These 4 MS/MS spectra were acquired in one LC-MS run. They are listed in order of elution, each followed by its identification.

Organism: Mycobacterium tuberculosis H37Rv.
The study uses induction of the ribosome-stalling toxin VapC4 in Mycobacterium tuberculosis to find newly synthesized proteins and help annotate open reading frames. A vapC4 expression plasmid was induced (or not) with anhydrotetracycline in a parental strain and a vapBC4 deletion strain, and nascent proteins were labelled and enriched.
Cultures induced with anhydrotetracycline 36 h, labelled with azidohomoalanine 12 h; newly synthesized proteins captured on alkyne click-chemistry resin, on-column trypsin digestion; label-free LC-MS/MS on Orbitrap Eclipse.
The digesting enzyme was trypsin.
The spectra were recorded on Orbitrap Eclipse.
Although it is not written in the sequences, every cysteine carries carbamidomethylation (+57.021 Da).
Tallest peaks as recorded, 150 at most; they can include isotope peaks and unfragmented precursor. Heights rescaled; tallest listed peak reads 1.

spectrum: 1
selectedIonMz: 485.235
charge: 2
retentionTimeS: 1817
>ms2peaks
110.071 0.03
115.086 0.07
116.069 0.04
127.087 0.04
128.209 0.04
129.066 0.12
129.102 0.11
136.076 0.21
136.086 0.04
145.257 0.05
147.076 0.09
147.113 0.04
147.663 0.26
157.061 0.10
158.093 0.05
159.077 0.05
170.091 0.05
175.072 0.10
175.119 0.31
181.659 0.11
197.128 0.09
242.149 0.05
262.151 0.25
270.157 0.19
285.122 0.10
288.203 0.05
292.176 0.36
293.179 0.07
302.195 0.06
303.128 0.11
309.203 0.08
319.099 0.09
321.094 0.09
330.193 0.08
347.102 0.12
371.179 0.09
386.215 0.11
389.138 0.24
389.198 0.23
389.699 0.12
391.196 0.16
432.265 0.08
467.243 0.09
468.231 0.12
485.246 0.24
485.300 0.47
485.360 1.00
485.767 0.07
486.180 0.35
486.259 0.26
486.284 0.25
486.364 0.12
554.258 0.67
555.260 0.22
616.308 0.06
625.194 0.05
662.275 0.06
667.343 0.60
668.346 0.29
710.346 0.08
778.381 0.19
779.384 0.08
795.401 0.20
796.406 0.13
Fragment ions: 554.258 = y4, 667.343 = y5, 175.119 = y1, 668.346 = y5 13C, 262.151 = y2, 389.198 = y6-18(2+), 555.260 = y4 13C, 136.076 = immonium Y, 795.401 = y6, 778.381 = y6-17, 391.196 = y3, 796.406 = y6 13C, 389.699 = y6-18(2+) 13C, 303.128 = b3, 175.072 = b2, 157.061 = b2-18, 285.122 = b3-18, 147.076 = a2, 779.384 = y6-17 13C, 242.149 = QL internal, 158.093 = y1-17
Sequence: SSQLYESR (0.99)
Modified residues: none
Matched intensity: 41%
Backbone bonds with an ion: 6 of 7

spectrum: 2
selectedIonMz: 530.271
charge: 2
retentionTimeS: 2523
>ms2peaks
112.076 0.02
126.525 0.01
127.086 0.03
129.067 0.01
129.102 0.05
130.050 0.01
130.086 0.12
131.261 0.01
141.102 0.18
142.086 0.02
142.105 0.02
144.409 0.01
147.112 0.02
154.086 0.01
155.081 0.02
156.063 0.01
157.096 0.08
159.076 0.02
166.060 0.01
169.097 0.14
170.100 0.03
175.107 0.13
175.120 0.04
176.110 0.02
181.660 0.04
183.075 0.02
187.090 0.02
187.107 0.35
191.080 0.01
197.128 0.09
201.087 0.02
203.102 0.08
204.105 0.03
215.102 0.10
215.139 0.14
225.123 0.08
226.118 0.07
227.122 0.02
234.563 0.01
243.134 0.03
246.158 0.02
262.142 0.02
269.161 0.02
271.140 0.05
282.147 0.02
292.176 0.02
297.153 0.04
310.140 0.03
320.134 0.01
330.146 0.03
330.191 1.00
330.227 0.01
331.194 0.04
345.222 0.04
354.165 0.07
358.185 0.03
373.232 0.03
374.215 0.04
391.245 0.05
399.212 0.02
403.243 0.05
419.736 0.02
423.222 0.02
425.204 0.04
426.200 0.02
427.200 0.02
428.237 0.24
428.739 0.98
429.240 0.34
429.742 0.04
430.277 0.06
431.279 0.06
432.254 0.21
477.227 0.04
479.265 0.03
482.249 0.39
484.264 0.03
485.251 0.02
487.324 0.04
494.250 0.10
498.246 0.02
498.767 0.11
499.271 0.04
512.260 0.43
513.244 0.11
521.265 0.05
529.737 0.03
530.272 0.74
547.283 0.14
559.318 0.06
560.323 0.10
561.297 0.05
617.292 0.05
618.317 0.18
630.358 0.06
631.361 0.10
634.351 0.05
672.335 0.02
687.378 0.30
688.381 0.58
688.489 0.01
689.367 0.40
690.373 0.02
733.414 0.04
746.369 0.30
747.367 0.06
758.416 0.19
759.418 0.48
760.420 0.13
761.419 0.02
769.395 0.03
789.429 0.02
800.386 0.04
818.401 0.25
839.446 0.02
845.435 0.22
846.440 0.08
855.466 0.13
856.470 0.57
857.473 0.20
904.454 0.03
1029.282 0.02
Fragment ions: 530.272 = p(2+), 187.107 = a2, 746.369 = y7, 845.435 = y8, 432.254 = y4, 130.086 = y1-17, 215.102 = b2, 846.440 = y8 13C, 747.367 = y7 13C, 521.265 = p-18(2+), 561.297 = y5, 129.102 = y1-18, 147.112 = y1, 262.142 = y2, 423.222 = y8(2+)
Sequence: DVVGQEGLDK (0.90)
Modified residues: none
Matched intensity: 18%
Backbone bonds with an ion: 6 of 9
Protein match: RNA polymerase-binding transcription factor CarD (carD, P9WJG3)
Likely interfering peptide: ELEAADSGIR (2+, m/z 530.77): 175.120 = y1, 243.134 = b2, 345.222 = y3, 547.283 = y5, 618.317 = y6, 818.401 = y8

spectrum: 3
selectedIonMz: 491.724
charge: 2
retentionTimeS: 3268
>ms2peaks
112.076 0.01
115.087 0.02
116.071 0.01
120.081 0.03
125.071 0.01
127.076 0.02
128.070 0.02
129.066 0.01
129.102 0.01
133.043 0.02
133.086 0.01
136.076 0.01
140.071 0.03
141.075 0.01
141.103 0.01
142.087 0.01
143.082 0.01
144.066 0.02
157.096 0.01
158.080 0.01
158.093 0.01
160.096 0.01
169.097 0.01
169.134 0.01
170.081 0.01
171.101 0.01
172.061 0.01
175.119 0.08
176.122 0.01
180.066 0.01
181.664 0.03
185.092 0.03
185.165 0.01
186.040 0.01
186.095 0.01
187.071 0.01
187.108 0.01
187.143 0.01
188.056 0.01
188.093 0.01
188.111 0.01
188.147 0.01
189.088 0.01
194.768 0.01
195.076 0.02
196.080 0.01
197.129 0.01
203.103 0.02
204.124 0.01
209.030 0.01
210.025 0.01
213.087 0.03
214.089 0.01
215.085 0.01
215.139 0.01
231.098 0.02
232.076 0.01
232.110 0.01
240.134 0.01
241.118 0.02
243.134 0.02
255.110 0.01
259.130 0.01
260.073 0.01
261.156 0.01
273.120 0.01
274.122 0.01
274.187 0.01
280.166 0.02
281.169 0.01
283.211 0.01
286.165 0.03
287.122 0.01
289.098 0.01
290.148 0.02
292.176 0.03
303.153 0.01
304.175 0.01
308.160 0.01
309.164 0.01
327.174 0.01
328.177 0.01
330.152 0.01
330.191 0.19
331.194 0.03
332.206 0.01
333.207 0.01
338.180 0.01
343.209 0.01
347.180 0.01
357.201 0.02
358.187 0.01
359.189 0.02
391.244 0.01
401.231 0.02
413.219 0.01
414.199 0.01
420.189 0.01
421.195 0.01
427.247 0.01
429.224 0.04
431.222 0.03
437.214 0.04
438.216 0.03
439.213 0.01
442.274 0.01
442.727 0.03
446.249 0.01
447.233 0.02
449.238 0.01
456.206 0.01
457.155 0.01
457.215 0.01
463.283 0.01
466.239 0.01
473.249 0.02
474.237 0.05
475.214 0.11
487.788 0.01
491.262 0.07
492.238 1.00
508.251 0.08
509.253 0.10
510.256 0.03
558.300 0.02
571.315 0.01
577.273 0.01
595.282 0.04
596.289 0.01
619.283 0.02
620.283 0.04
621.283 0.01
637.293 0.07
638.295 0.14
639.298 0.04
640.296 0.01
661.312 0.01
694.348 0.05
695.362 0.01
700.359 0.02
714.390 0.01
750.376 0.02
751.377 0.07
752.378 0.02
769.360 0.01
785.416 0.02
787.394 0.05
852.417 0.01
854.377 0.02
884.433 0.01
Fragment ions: 175.119 = y1, 694.348 = y5, 595.282 = y4, 133.043 = immonium C(cam), 854.377 = y6, 176.122 = y1 13C, 466.239 = y3, 289.098 = b3, 596.289 = y4 13C, 158.093 = y1-17, 577.273 = y4-18, 136.076 = immonium Y, 338.180 = y2, 129.066 = b2
Sequence: GACVEQYR (0.90)
Modified residues: only the fixed ones
Matched intensity: 8%
Backbone bonds with an ion: 6 of 7
Protein match: Long-chain-fatty-acid--AMP ligase FadD28 (fadD28, P9WQ59)
Likely interfering peptide: ETIEAFDR (2+, m/z 490.74): 231.098 = b2, 437.214 = y3, 508.251 = y4, 637.293 = y5, 750.376 = y6

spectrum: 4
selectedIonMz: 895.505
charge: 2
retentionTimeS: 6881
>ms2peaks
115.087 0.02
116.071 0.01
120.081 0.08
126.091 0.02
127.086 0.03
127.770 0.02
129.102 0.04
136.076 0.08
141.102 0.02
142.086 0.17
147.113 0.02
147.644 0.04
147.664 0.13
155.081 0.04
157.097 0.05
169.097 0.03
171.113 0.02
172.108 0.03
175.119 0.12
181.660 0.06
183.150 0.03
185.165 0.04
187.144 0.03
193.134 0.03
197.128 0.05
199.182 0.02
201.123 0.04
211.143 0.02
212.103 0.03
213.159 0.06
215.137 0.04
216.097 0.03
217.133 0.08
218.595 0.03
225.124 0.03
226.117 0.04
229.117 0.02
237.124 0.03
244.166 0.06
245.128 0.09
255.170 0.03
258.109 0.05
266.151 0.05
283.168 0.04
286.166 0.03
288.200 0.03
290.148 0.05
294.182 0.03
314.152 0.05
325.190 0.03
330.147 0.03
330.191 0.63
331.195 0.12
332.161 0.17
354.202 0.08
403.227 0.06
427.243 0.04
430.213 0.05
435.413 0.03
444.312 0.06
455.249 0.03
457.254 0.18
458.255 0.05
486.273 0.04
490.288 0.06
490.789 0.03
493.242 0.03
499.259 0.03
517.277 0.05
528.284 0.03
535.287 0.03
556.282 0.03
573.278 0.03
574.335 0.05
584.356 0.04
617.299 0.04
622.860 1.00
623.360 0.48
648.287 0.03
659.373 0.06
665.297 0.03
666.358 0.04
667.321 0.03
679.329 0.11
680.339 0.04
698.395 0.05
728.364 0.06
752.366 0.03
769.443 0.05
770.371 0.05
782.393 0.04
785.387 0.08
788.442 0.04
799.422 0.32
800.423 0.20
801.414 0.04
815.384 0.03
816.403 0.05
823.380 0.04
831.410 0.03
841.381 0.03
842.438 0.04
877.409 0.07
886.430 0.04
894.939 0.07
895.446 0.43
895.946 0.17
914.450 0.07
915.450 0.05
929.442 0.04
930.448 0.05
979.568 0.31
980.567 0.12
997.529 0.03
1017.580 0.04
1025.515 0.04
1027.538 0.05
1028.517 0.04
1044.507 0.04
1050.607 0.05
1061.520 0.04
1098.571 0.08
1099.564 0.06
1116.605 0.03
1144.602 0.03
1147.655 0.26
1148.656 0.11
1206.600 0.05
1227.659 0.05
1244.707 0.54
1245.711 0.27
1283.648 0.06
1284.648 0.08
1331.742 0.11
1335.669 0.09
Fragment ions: 622.860 = y13(2+), 1244.707 = y13, 623.360 = y13(2+) 13C, 979.568 = y10, 1245.711 = y13 13C, 1147.655 = y12, 332.161 = PFS internal, 175.119 = y1, 980.567 = y10 13C, 1331.742 = y14, 1148.656 = y12 13C, 120.081 = immonium F, 490.288 = y10(2+), 314.152 = PFS-18 internal, 574.335 = y12(2+), 197.128 = b2-18, 266.151 = PPA internal, 698.395 = y7, 769.443 = y8, 1050.607 = y11, 584.356 = y6, 215.137 = b2, 226.117 = PGA internal, 788.442 = y16(2+), 187.144 = a2, 528.284 = b5-18, 294.182 = b3-18, 490.789 = y10(2+) 13C
Sequence: LTPFSPPAPIANPGALAR (0.99)
Modified residues: none
Matched intensity: 39%
Backbone bonds with an ion: 10 of 17
Protein match: PPE family protein PPE17 (PPE17, P9WI27)
Likely interfering peptide: YGPGMGQALDPNYHLR (2+, m/z 894.93): 799.422 = y6, 914.450 = y7, 1027.538 = y8, 1098.571 = y9, 1283.648 = y11